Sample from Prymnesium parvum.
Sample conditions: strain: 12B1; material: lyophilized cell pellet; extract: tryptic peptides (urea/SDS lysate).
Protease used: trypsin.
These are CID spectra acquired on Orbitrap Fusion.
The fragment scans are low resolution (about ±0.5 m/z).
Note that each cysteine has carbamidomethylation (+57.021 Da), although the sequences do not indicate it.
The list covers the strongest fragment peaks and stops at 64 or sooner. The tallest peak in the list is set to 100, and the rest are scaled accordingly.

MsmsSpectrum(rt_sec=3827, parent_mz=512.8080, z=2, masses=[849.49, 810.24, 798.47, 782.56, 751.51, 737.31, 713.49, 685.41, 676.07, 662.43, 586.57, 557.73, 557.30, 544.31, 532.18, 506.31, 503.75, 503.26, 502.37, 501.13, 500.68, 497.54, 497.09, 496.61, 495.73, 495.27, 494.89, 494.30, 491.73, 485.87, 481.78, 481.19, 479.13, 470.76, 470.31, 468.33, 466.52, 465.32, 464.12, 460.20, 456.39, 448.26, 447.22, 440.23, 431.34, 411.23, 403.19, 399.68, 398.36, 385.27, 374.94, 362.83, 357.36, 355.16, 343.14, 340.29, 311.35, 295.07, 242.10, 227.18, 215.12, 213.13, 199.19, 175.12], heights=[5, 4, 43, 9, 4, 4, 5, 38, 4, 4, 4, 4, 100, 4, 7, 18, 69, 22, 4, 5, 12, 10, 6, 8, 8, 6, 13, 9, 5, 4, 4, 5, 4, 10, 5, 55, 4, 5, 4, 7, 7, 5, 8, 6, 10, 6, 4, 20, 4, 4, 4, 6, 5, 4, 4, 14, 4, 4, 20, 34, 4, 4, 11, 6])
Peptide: LLLQPGEVR - near certain, 99%
Molecular formula: C46H81N13O13; Mass error: -6.1 ppm; Share of listed intensity explained: 55%; Cleavages seen: 7 of 8; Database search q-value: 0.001; Species: Prymnesium parvum; Neutral mass: 1023.601 Da; Residues whose order the peaks leave open: none
Labelled peaks: 175.12 y1+, 199.19 a2+, 227.18 b2+, 340.29 b3+, 385.27 y3-H2O+, 399.68 y7++, 403.19 y3+, 460.20 y4+, 468.33 b4+, 503.75 prec-H2O++, 557.30 y5+, 685.41 y6+, 751.51 b7+, 798.47 y7+